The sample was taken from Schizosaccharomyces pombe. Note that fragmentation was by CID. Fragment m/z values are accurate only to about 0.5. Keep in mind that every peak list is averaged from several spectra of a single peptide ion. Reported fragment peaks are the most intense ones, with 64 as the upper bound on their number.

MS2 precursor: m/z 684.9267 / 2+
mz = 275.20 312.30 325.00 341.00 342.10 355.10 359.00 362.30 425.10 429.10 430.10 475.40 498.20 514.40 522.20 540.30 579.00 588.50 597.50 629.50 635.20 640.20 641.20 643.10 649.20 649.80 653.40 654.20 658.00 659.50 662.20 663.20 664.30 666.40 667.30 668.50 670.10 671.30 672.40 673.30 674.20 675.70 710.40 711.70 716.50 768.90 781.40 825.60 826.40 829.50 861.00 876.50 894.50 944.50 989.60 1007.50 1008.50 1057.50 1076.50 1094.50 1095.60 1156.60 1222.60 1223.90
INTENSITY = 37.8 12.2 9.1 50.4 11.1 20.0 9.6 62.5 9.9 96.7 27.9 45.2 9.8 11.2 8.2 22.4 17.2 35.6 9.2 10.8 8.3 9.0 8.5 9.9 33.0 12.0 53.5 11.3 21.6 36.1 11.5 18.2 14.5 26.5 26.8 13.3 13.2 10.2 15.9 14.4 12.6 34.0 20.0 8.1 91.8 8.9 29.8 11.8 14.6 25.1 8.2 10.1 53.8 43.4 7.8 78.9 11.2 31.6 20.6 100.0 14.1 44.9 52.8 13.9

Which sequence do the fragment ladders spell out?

The precursor ion (m/z 684.9267, charge 2+) has a neutral mass of 1367.839 Da.

y ions, from the C-terminus, starting at water plus a proton (19.018):
y? 275.20: +256.18 = a gap consistent with K/Q + K/Q
y? 362.30: +87.10 = S
y? 475.40: +113.10 = L/I
y? 588.50: +113.10 = L/I
y? 659.50: +71.00 = A
y? 716.50: +57.00 = G
y? 829.50: +113.00 = L/I
y? 944.50: +115.00 = D
y? 1057.50: +113.00 = L/I
y? 1156.60: +99.10 = V
Final y -> MH+: 212.25 = a mass that would fit D + P, or L/I + V

b ladder (N-terminus first), start = proton (1.007):
b? 312.30: +311.29 = an unread stretch
b? 425.10: +112.80 = L/I
b? 540.30: +115.20 = D
b? 653.40: +113.10 = L/I
b? 710.40: +57.00 = G
b? 781.40: +71.00 = A
b? 894.50: +113.10 = L/I
b? 1007.50: +113.00 = L/I
b? 1094.50: +87.00 = S
b? 1222.60: +128.10 = a mass that would fit K/Q, or A + G
Taking water and the last b ion from MH+ leaves 128.24 = K/Q

Reading, N- to C-terminus: [gap 212.25]VLDLGALLS[gap 128.10](K/Q) (unresolved stretches are given as masses). Each L may be isoleucine.

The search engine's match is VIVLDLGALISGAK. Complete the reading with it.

Gap 212.25 -> VI (212.152)
Gap 128.10 -> GA (128.059)
Whole peptide: calculated 1367.839 Da, measured 1367.839.

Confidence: confident
Annotated peaks:
mz,ion
1094.50,b11
716.50,y8
1007.50,b10
362.30,y4
894.50,b9
653.40,b6
1222.60,b13
475.40,y5
1156.60,y12
944.50,y10
275.20,y3
659.50,y7
588.50,y6
675.70,p-H2O++
1057.50,y11
781.40,b8
829.50,y9
540.30,b5
1076.50,b11-H2O
710.40,b7
579.00,y12++
1095.60,b11 iso1
312.30,b3
1008.50,b10 iso1
876.50,b9-H2O
425.10,b4
359.00,y8++
522.20,b5-H2O
989.60,b10-H2O